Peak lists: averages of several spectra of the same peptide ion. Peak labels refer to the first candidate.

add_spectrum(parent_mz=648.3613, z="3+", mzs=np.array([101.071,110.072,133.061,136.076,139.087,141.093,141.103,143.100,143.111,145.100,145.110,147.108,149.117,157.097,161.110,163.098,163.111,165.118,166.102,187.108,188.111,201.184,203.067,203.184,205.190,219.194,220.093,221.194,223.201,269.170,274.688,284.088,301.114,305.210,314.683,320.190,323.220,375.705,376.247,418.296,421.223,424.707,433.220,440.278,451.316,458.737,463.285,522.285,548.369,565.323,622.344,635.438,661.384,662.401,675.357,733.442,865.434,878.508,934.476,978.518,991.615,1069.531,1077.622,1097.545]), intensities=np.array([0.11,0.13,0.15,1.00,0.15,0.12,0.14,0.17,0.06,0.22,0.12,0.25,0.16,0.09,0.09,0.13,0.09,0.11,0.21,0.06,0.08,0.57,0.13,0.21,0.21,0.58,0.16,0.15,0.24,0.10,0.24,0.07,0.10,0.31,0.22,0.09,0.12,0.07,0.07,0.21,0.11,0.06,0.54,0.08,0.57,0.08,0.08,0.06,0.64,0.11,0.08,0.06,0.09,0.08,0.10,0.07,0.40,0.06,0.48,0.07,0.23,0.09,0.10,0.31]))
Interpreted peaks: {"451.316": "y1", "548.369": "y2", "274.688": "y2^2+", "662.401": "y3", "733.442": "y4", "675.357": "b4", "934.476": "b7", "1097.545": "b8", "1069.531": "a8", "136.076": "Imm-Y", "305.210": "intact tag"}
Possible peptides: {"(itraq8)-PTGDTTGYLANPK(itraq8)": "high, 99%"}
Elemental formula: C72[13C]14H139N21[15N]2O27
Calculated monoisotopic mass: 1942.0621 Da
Cleavages seen: 7 of 12
Protein: Anaerobic dimethyl sulfoxide reductase chain B (dmsB, P18776)
Residues: 191-203
Taxon: Escherichia coli

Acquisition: Sampled organism(s): Escherichia coli. Ions fragmented via HCD.